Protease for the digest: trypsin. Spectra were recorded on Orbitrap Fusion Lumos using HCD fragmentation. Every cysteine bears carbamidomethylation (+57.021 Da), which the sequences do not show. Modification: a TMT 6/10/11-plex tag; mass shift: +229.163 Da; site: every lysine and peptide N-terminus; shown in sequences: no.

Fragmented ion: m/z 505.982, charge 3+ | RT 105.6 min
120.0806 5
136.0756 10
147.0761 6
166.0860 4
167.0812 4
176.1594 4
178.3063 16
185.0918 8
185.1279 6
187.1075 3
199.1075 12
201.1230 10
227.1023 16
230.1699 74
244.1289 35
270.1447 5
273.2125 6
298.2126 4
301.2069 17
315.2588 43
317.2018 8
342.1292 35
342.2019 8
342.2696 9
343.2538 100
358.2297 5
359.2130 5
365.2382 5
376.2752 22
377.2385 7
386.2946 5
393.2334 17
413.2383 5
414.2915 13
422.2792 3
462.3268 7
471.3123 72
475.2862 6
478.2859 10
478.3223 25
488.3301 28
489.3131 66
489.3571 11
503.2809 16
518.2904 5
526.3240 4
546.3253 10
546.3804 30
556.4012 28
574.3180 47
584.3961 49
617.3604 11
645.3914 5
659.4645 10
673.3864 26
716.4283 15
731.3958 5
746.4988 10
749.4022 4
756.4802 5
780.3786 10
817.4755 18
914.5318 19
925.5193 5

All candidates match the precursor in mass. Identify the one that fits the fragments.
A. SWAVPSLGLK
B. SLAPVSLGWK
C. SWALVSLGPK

Candidate A. Ion matches (b and y): 10 for A, 2 for B and 4 for C.

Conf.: 0.99
Annotated peaks:
y1+	376.2752
y2+	489.3571
y3+	546.3804
y4+	659.4645
y5+	746.4988
y6++	422.2792
b1+	317.2018
b2+	503.2809
b3+	574.3180
b4+	673.3864
y5-NH3++	365.2382
a2+	475.2862
a3+	546.3253
a4+	645.3914
whole tag	230.1699